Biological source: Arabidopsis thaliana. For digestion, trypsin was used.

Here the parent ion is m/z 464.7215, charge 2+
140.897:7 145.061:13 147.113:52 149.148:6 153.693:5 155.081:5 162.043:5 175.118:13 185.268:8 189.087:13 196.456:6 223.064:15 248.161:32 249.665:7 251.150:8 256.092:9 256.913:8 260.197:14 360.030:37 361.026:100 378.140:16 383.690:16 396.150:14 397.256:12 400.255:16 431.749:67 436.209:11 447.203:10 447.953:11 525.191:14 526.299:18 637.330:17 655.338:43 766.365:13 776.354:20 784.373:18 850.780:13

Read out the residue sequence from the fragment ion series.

Since the precursor at m/z 464.7215 has charge 2+, its neutral mass is 927.428 Da.

For the y series, read from the C-terminus and start from water plus a proton (19.018):
y1 147.113: +128.095 = K
y2 260.197: +113.084 = L/I
y3 397.256: +137.059 = H
y4 526.299: +129.043 = E
y5 655.338: +129.039 = E
y6 784.373: +129.035 = E
From the last y ion to the intact peptide (MH+): 144.06 = possibly G + S

Reading, N- to C-terminus: [144.06 Da]EEEHLK (unresolved stretches are given as masses). Mass does not tell L from I, so L stands for either.

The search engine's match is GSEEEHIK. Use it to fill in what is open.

144.06 = GS (calculated 144.053)
Whole peptide: calculated 927.430 Da, measured 927.428.

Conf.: 0.99
Fragment annotation: 147.11 -> y1+ +K, 260.20 -> y2+ +I, 397.26 -> y3+ +H, 526.30 -> y4+ +E, 655.34 -> y5+ +E, 784.37 -> y6+ +E, 436.21 -> y7++ +S, 145.06 -> b2+ +GS, 637.33 -> y5-H2O+, 766.37 -> y6-H2O+, 383.69 -> y6-H2O++, 256.09 -> b3-H2O+, 378.14 -> int EEH-H2O, 396.15 -> int EEH, 525.19 -> int EEEH